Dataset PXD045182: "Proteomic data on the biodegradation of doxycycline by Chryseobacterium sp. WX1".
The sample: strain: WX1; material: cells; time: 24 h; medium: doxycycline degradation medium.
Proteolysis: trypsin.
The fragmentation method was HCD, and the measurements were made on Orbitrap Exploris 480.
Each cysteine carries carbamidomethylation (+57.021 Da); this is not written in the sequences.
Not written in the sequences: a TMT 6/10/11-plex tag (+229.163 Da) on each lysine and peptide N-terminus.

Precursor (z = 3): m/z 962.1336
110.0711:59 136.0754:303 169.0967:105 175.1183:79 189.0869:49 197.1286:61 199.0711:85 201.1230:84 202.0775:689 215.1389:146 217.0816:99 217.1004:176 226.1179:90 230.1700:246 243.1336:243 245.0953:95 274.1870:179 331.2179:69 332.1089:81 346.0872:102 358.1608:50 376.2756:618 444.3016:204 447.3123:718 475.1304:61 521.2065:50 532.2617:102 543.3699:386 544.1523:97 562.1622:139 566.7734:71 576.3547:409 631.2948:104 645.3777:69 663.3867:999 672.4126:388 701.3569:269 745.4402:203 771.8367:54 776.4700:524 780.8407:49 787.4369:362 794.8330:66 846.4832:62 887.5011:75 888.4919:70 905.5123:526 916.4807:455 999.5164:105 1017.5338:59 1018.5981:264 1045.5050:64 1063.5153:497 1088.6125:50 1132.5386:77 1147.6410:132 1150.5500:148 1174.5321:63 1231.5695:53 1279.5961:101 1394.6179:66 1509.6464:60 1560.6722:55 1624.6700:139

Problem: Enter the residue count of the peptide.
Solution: The peptide has 21 residues.

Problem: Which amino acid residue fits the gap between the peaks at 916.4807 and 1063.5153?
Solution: A difference of 147.0346 is observed; it matches methionine (M) with oxidation, residue mass 147.0354.

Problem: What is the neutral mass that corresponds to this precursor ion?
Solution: A neutral mass of 2883.379 Da follows from (m/z − 1.00728) × 3.

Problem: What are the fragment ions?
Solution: 376.2756 y1+, 447.3123 y2+, 576.3547 y3+, 663.3867 y4+, 776.4700 y5+, 905.5123 y6+, 1018.5981 y7+, 1147.6410 y8+, 331.2179 b1+, 444.3016 b2+, 543.3699 b3+, 672.4126 b4+, 787.4369 b5+, 916.4807 b6+, 1063.5153 b7+, 1150.5500 b8+, 1279.5961 b9+, 1394.6179 b10+, 1509.6464 b11+, 1624.6700 b12+, 645.3777 y4-H2O+, 887.5011 y6-H2O+, 888.4919 y6-NH3+, 999.5164 b7-CH4SO+, 1045.5050 b7-H2O+, 1132.5386 b8-H2O+, 1560.6722 b12-CH4SO+, 189.0869 internal SE-CO, 199.0711 internal SE-H2O, 201.1230 internal IS, 215.1389 internal LE-CO, 217.0816 internal SE, 243.1336 internal LE, 332.1089 internal SED, 346.0872 internal DDD, 358.1608 internal DLE, 475.1304 internal EDDD, 230.1700 intact tag

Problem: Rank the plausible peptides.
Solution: TIVEDEM(+15.99)SEDDDLEIEISEAK
Assignment confidence: high

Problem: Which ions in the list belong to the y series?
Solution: y1, y2, y3, y4, y5, y6, y7 and y8.

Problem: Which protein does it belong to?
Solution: Transcription termination/antitermination protein NusA (nusA, A0A1Z3W725, Chryseobacterium indologenes), residues 64 to 84 (shared; other genes: 1).

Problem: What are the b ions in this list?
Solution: b1, b2, b3, b4, b5, b6, b7, b8, b9, b10, b11 and b12.